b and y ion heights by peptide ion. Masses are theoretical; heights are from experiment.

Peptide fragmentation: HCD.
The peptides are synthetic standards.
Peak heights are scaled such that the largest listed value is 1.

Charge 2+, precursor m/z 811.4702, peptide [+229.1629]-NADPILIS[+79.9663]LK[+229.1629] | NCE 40
344.213|0.210 b1
376.276|0.270 y1
415.250|0.120 b2
489.360|0.090 y2
530.277|1.000 b3
627.330|0.060 b4
740.414|0.130 b5
853.498|0.100 b6
966.582|0.020 b7

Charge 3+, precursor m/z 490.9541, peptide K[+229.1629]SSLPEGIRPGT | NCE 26
120.066|0.020 y1
274.140|0.020 y3
323.210|0.030 b4^2
413.725|1.000 y8^2
430.241|0.030 y4
436.258|0.020 b6^2
445.297|0.040 b2
464.769|0.010 b7^2
470.267|0.030 y9^2
532.329|0.420 b3
543.325|0.030 y5
599.361|0.030 b9^2
600.346|0.380 y6
645.413|0.690 b4
729.389|0.270 y7
826.442|0.740 y8

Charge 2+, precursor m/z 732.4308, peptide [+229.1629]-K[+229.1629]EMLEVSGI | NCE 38
132.102|0.040 y1
189.123|0.050 y2
276.155|0.040 y3
480.801|0.180 b4^2
545.323|1.000 b5^2
587.428|0.030 b1
594.857|0.220 b6^2
638.373|0.140 b7^2
666.883|0.060 b8^2
716.471|0.030 b2
847.511|0.040 b3
960.595|0.030 b4
1089.638|0.080 b5
1188.706|0.020 b6